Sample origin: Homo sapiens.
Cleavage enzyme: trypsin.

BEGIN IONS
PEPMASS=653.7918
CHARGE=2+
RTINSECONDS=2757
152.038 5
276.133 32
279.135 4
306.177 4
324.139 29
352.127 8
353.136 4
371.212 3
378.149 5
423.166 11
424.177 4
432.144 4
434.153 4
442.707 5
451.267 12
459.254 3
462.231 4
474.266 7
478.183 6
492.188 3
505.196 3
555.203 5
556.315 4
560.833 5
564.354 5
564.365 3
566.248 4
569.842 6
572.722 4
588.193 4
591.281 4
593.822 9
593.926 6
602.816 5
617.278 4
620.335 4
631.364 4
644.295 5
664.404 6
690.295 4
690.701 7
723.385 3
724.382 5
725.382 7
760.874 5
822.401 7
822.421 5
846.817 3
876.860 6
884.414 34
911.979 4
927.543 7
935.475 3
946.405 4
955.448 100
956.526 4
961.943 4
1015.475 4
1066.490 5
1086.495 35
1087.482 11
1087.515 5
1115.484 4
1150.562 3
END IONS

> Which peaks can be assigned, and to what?
451.267 -> y3 +LYR, 564.354 -> y4 +L, 724.382 -> y5 +C(cam), 884.414 -> y6 +C(cam), 442.707 -> y6^2, 955.448 -> y7 +A, 1086.495 -> y8 +M, 352.127 -> b2 +(cam)-YM, 423.166 -> b3 +A, 324.139 -> a2, 434.153 -> int(C(cam)C(cam)L)

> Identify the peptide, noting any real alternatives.
(cam)-YMAC(cam)C(cam)LLYR - 0.85

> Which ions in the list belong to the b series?
b2 and b3.